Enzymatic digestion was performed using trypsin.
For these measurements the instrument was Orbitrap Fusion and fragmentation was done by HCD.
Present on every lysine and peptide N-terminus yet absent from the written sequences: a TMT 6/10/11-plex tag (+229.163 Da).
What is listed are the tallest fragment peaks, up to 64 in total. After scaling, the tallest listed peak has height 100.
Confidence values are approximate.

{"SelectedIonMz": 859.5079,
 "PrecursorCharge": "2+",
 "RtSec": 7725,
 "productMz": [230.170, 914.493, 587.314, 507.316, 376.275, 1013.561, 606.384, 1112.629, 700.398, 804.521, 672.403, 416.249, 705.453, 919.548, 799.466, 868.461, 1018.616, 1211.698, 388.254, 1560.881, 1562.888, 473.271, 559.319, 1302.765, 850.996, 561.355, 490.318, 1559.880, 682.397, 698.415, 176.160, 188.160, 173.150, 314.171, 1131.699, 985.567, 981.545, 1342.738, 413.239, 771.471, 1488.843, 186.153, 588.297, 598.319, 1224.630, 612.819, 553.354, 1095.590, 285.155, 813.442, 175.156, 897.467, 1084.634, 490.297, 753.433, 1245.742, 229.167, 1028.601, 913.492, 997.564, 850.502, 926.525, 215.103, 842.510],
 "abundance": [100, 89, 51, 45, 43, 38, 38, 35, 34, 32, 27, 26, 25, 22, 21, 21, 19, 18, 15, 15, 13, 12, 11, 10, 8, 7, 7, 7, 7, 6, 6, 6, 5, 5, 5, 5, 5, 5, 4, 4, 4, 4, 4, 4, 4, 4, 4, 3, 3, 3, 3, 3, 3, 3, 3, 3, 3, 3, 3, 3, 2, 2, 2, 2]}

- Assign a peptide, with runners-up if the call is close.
  WGNIVDVVVMK (0.99)

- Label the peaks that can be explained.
  internal VD 215.103 | cleaved tag 230.170 | internal GNI 285.155 | internal VDV 314.171 | y(1) 376.275 | a(1) 388.254 | internal VDVV 413.239 | b(1) 416.249 | b(2) 473.271 | y(2) 507.316 | a(3) 559.319 | b(3) 587.314 | y(3) 606.384 | a(4) 672.403 | b(4) 700.398 | y(4) 705.453 | a(5) 771.471 | b(5) 799.466 | y(5) 804.521 | precursor-H2O++ 850.502 | precursor-NH3++ 850.996 | b(6)-NH3 897.467 | b(6) 914.493 | y(6) 919.548 | a(7) 985.567 | b(7) 1013.561 | y(7) 1018.616 | a(8) 1084.634 | b(8) 1112.629 | y(8) 1131.699 | b(9) 1211.698 | y(9) 1245.742 | y(10) 1302.765 | b(10) 1342.738

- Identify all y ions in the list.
  y1, y2, y3, y4, y5, y6, y7, y8, y9 and y10.

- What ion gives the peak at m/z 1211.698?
  The ion b(9) gives the peak at m/z 1211.698; it corresponds to the first 9 residues (WGNIVDVVV), charge 1+.

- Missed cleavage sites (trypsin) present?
  None present.